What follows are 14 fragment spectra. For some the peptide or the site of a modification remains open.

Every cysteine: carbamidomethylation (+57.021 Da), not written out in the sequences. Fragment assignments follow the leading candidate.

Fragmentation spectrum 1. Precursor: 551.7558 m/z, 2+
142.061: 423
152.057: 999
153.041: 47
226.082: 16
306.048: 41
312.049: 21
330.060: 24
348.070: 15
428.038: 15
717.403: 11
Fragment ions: none made
Top candidate: unknown

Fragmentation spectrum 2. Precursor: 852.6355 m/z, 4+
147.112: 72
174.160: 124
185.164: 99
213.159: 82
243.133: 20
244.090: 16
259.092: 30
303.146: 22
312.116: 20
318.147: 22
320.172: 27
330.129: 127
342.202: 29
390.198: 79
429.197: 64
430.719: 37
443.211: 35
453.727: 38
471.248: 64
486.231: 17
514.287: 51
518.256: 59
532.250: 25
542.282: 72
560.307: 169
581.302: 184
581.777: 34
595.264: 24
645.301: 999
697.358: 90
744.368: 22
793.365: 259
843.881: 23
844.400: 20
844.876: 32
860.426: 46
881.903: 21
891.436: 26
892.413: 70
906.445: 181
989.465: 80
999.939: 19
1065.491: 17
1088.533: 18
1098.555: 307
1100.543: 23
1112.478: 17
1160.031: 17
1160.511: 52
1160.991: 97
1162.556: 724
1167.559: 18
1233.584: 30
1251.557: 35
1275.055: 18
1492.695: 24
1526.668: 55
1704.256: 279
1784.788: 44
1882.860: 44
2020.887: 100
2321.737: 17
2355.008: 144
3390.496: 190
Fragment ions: 147.112 y1 +K | 390.198 y4 +GGE | 560.307 y6 +GI | 697.358 y7 +H | 860.426 y8 +Y | 430.719 y8^2 | 989.465 y9 +E | 1088.533 y10 +V | 892.413 y16^2 | 595.264 y16^3 | 1882.860 y17 +V | 2355.008 y21 | 1251.557 y22^2 +F | 320.172 b2 +YR | 532.250 b4 +PD | 793.365 b6 +FN | 906.445 b7 +I | 453.727 b7^2 | 1167.559 b9 +FN | 1160.511 b19^2 | 486.231 y9-H2O^2 | 1112.478 y20-NH3^2 | 303.146 b2-NH3 | 518.256 b8-H2O^2 | 1704.256 parent^2
Top candidate: YRPDFNIFNNEDVHENEEGVEYHGIGGEK (secure, 99%)
Modifications: none

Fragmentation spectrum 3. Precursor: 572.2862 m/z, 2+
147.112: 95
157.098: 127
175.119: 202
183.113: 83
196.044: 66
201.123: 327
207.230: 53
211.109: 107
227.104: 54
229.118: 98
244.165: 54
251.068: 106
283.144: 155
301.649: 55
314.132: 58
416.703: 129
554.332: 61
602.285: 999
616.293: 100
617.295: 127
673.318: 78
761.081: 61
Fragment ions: none made
Top candidate: unknown

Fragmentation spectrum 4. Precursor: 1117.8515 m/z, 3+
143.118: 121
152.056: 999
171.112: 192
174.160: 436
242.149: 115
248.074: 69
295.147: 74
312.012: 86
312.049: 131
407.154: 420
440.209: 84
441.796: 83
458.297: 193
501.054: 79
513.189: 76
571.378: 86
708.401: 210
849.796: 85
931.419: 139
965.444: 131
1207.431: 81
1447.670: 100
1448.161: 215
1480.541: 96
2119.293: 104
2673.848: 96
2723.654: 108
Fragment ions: 458.297 y4 | 571.378 y5 +I | 1447.670 y27^2 | 171.112 b2 +AV | 242.149 b3 +A | 440.209 b5-H2O | 143.118 a2 | 1448.161 y27^2 isotope
Top candidate: AVASEPADDENLESVDEQAGGDESHIDIPTLK (uncertain, 60%); or another sequence or form (uncertain, 40%)

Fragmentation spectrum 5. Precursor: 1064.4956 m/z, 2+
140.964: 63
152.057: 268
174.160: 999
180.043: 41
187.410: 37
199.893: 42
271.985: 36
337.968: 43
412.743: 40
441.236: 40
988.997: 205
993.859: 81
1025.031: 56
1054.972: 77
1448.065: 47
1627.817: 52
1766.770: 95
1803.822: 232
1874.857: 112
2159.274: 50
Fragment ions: none made
Top candidate: not identified

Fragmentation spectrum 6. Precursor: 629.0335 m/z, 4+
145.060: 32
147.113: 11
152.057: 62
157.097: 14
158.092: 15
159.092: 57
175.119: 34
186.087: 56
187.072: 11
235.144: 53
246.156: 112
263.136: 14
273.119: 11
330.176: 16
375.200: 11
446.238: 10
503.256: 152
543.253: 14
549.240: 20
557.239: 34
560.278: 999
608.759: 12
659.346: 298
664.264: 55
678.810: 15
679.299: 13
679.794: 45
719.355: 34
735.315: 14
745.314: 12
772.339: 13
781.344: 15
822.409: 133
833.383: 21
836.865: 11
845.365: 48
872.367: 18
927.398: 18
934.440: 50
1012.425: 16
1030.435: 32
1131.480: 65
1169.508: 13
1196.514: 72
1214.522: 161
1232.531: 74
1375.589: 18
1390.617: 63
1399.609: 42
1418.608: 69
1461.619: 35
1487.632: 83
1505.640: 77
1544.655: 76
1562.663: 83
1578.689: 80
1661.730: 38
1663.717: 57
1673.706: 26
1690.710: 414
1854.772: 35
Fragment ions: 175.119 y1 +R | 1214.522 y10 | 549.240 b5 | 678.810 b12^2 | 1487.632 b13 +M | 836.865 b15^2 +NA | 158.092 y1-NH3 | 1196.514 y10-H2O | 735.315 b13-H2O^2
Top candidate: MAAQFYERNTSGMNADRFM(+15.99)TR (outside chance, 20%); or MAAQFYERNTSGM(+15.99)NADRFMTR (outside chance, 5%); or another sequence or form (favoured, 75%)

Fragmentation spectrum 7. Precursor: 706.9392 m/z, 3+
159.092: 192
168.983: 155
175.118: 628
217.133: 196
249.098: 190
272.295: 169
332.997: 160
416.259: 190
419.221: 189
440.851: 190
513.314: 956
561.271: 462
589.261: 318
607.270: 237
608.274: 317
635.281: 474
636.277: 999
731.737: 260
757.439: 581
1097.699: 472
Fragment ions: none made
Top candidate: not identified

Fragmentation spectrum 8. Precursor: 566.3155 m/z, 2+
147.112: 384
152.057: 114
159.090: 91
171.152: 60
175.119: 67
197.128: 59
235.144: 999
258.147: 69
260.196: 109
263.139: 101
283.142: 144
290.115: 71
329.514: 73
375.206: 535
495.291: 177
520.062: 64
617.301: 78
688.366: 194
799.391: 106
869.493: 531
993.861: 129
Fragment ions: 147.112 y1 +K | 375.206 y3 +PM | 869.493 y8 | 263.139 b2 +YV | 235.144 a2 | 197.128 internal VP | 283.142 internal GPQ
Top candidate: YVGPQIVPMK (uncertain, 50%); or another sequence or form (uncertain, 50%)

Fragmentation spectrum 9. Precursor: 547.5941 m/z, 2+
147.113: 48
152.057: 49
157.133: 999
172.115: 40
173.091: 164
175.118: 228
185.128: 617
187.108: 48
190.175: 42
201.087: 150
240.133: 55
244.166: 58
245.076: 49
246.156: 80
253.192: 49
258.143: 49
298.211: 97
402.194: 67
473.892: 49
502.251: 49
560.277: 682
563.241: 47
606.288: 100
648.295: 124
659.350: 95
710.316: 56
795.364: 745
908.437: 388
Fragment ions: none made
Top candidate: no peptide assigned

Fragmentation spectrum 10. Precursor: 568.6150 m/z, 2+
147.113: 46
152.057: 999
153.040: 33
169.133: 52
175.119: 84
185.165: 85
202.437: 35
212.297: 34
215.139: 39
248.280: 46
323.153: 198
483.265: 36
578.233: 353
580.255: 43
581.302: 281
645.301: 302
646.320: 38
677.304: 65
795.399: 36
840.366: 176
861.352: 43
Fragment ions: none made
Top candidate: unknown

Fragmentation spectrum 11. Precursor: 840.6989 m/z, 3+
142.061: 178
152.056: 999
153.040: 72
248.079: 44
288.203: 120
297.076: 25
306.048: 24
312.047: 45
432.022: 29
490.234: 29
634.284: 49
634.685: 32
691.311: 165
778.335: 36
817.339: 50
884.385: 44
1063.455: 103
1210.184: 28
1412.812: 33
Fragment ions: none made
Top candidate: no peptide assigned

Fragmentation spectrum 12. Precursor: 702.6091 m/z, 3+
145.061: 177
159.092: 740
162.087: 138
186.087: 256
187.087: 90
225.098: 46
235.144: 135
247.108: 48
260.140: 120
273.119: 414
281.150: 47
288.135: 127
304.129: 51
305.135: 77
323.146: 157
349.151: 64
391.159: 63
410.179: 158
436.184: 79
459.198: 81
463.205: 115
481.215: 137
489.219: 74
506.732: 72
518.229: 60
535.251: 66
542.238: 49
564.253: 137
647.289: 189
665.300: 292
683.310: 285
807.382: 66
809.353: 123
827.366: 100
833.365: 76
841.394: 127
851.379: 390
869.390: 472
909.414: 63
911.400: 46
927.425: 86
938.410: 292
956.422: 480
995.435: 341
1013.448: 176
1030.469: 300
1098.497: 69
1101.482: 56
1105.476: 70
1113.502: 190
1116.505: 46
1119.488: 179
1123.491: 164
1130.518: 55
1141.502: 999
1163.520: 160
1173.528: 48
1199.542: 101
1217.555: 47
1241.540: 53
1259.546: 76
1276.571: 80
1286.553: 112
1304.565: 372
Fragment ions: none made
Top candidate: not identified

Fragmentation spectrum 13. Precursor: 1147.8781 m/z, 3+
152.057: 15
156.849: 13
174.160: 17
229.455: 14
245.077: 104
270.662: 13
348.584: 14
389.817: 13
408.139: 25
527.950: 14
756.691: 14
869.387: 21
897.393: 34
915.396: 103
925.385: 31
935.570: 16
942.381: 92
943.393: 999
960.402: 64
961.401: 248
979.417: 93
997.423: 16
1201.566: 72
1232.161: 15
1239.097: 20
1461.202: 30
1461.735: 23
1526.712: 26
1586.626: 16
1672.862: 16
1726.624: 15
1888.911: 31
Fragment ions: 1201.566 y10 | 1526.712 y13 +PLD | 1888.911 y16 +PHQ | 1461.202 y26^2 | 245.077 b2 +DE | 408.139 b3 +Y
Top candidate: DEYIGGAFLNCITVPHQPLDPNNVDMQVER (uncertain, 60%); or another sequence or form (uncertain, 40%)

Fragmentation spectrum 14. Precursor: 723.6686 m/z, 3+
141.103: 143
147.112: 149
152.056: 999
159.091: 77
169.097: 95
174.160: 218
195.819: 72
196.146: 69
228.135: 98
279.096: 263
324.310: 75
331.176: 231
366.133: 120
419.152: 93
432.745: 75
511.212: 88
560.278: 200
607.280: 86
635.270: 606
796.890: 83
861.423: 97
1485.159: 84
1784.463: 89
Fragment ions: none made
Top candidate: no reliable match

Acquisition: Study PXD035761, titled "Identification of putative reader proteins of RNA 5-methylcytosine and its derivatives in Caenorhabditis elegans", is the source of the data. The sample was obtained from Caenorhabditis elegans. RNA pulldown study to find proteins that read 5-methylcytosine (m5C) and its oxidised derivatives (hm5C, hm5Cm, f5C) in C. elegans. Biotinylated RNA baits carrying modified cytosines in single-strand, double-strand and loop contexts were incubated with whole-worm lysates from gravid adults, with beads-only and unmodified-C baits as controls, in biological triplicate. Proteolytic enzyme: trypsin. Instrument for these spectra: Q Exactive. The peak lists were processed by MaxQuant, which moves fragments of known charge to their 1+ m/z.